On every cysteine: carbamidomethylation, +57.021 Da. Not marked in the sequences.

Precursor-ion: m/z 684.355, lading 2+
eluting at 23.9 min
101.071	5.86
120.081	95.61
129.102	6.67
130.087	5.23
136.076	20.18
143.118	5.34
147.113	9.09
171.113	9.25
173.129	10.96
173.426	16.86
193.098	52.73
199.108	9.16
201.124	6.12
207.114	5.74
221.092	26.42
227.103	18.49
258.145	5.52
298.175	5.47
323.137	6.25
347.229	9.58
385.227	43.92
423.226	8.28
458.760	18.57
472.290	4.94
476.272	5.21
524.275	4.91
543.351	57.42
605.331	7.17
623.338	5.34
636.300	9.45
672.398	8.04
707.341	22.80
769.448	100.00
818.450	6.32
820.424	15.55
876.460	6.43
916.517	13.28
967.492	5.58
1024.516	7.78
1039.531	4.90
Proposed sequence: SLQYFQEPISR (50%); else KAEYVEQMKNK (20%)
Different peptides fit this precursor.
Neutral mass: 1366.695 Da
Annotated peaks (first sequence): 120.08 is immonium F, 136.08 is immonium Y, 173.13 is a2, 876.46 is y7, 201.12 is b2, 101.07 is immonium Q, 298.18 is internal PIS, 472.29 is y4, 1039.53 is y8

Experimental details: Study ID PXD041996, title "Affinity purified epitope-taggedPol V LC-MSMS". Sample: Arabidopsis thaliana. The digesting enzyme was trypsin. Tandem mass spectra were obtained on Q Exactive by means of HCD fragmentation.